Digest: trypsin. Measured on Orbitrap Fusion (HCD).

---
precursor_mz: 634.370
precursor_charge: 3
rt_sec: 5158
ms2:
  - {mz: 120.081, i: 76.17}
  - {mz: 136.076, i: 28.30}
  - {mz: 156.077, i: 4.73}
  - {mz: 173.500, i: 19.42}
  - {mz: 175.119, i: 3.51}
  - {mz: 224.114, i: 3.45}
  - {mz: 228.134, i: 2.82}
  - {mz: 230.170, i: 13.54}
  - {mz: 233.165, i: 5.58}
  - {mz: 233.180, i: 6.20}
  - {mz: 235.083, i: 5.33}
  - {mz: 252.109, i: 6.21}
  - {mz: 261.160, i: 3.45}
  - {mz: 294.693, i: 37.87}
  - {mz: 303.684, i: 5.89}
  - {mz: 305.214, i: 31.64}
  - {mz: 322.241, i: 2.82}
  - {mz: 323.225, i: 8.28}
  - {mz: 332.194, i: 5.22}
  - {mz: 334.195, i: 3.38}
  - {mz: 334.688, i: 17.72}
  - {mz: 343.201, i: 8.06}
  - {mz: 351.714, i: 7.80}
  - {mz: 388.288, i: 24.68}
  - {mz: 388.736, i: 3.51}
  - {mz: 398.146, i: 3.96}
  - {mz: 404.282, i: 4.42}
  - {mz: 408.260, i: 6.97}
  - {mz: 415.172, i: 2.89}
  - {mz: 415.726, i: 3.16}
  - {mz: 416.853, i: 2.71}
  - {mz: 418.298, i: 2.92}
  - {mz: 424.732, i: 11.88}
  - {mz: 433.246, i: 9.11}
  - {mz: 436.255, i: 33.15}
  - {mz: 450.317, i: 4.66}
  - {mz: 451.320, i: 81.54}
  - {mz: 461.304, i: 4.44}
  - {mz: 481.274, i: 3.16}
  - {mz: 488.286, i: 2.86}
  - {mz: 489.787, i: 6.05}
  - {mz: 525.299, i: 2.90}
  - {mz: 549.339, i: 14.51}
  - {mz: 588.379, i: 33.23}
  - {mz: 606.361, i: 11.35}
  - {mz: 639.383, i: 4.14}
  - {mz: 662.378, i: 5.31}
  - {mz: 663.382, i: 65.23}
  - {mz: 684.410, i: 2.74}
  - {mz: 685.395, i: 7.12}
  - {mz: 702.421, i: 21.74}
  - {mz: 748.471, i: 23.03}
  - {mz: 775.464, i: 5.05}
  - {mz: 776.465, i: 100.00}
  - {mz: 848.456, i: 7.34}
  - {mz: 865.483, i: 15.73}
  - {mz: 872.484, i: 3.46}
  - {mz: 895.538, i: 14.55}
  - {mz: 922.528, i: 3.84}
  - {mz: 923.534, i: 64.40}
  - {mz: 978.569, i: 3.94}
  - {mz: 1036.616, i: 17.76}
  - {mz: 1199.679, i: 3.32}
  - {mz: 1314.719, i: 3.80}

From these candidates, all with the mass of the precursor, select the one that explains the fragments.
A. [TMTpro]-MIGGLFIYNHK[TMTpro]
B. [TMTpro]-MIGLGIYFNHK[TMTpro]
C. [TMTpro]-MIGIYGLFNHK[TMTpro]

Result: A, [TMTpro]-MIGGLFIYNHK[TMTpro]. Matched ions (b and y): 17 for A, 10 for B and 9 for C.

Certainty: firm
Peak identities: 120.081 is imm. F | 136.076 is imm. Y | 224.114 is internal-NH-CO | 228.134 is internal-IGG | 233.165 is internal-LF-CO | 252.109 is internal-NH | 261.160 is internal-LF | 294.693 is y2 2+ | 305.214 is whole tag | 343.201 is y3-NH3 2+ | 351.714 is y3 2+ | 408.260 is a1 | 415.172 is internal-YNH | 424.732 is y4-NH3 2+ | 433.246 is y4 2+ | 436.255 is b1 | 451.320 is y1 | 481.274 is y5-NH3 2+ | 489.787 is y5 2+ | 549.339 is b2 | 588.379 is y2 | 606.361 is b3 | 663.382 is b4 | 684.410 is y3-H2O | 685.395 is y3-NH3 | 702.421 is y3 | 748.471 is a5 | 776.465 is b5 | 848.456 is y4-NH3 | 865.483 is y4 | 895.538 is a6 | 923.534 is b6 | 978.569 is y5 | 1036.616 is b7 | 1199.679 is b8